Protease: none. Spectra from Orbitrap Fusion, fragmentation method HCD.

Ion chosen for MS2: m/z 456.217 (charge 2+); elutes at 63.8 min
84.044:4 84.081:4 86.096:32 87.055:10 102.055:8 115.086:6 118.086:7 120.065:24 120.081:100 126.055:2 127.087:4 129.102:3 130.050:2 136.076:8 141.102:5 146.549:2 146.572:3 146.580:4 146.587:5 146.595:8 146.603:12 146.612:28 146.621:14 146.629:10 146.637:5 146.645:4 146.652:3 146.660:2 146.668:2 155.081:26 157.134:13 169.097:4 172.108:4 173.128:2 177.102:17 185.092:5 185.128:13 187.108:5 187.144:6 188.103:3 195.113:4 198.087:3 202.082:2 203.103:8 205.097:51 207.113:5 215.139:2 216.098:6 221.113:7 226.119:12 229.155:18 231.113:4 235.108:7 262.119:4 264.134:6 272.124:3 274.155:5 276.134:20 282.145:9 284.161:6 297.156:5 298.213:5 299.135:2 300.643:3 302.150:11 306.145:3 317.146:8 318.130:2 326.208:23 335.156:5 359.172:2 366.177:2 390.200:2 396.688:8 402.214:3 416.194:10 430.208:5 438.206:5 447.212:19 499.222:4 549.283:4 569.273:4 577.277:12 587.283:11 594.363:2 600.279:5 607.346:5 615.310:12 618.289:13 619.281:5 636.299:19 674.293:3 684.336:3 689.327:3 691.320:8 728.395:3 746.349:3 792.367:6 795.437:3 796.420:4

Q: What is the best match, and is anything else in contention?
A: FGAPGFNTT (confidence 99%)

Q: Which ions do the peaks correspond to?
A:
imm(N)	87.06
y1-H2O	102.06
y1	120.07
imm(F)	120.08
int PG-CO	127.09
int AP-CO	141.10
int PG	155.08
int AP	169.10
a2	177.10
int NT-CO	188.10
int NT-H2O	198.09
y2-H2O	203.10
b2	205.10
int NT	216.10
y2	221.11
int GAP	226.12
int FN	262.12
b3	276.13
int PGF	302.15
y3-H2O	317.15
y3-NH3	318.13
y3	335.16
a5	402.21
int PGFN	416.19
b5	430.21
precursor-H2O++	447.21
a6	549.28
b6	577.28
y6-H2O	618.29
y6	636.30
b7-NH3	674.29
y7-H2O	689.33
b7	691.32
y8-H2O	746.35
b8	792.37
Likely also present: ALLPQASNV [z=2] - y1 118.09, b2 185.13, b3 298.21, y4 390.20, b6 594.36, y6 615.31, y7 728.40, b8 795.44